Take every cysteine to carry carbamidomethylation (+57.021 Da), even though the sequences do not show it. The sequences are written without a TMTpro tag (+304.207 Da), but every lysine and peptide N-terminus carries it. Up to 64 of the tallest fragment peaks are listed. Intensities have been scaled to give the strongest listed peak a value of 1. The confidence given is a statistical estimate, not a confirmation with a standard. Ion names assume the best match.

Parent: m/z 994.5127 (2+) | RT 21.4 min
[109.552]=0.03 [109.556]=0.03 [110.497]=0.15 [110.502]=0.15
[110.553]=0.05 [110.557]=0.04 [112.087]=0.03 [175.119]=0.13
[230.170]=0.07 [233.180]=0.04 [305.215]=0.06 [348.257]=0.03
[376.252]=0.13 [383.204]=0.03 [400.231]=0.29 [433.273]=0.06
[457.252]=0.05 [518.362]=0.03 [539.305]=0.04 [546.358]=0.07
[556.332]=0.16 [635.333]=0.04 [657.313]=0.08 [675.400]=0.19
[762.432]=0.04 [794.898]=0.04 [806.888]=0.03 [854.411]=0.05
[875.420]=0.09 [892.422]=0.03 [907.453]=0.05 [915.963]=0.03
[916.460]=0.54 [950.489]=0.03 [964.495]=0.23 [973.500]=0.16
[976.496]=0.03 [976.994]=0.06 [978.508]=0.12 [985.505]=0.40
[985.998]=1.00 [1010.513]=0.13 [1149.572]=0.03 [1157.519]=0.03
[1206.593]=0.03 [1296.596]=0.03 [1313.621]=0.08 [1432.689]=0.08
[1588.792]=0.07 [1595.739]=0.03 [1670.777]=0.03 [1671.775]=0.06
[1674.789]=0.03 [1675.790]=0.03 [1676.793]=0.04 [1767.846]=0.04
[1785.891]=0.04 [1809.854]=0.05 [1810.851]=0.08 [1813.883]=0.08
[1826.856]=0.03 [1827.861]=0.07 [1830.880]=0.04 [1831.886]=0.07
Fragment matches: 112.087 -> imm R-NH3 | 175.119 -> y1 | 305.215 -> whole tag | 348.257 -> a1 | 376.252 -> b1 | 383.204 -> y4-NH3 | 400.231 -> y4 | 433.273 -> b2 | 518.362 -> a3 | 539.305 -> y5-NH3 | 546.358 -> b3 | 556.332 -> y5 | 657.313 -> y14++ | 675.400 -> b4 | 762.432 -> b5 | 794.898 -> b14++ | 806.888 -> y17++ | 907.453 -> b17++ | 978.508 -> b7 | 985.505 -> parent-H2O++ | 985.998 -> parent-NH3++ | 1010.513 -> y11 | 1149.572 -> b10 | 1206.593 -> b11 | 1296.596 -> y14-NH3 | 1313.621 -> y14 | 1432.689 -> b13 | 1588.792 -> b14 | 1595.739 -> y17-NH3
Sequence: AGLESSEGGGGPERPGAR [0.99]
Modified residues: only the fixed ones | Formula: C75[13C]7H135N25[15N]2O30 | Monoisotopic mass: 1987.0044 Da | Share of listed intensity explained: 57% | Bond coverage: 11 of 17 | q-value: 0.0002 | From protein: Stearoyl-CoA desaturase 5 (SCD5, Q86SK9) | Order not fixed by the main ion series: S6-E7, P12-E13, P15-A17

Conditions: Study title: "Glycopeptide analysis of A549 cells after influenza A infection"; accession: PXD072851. Protease: trypsin. The data were collected using HCD fragmentation.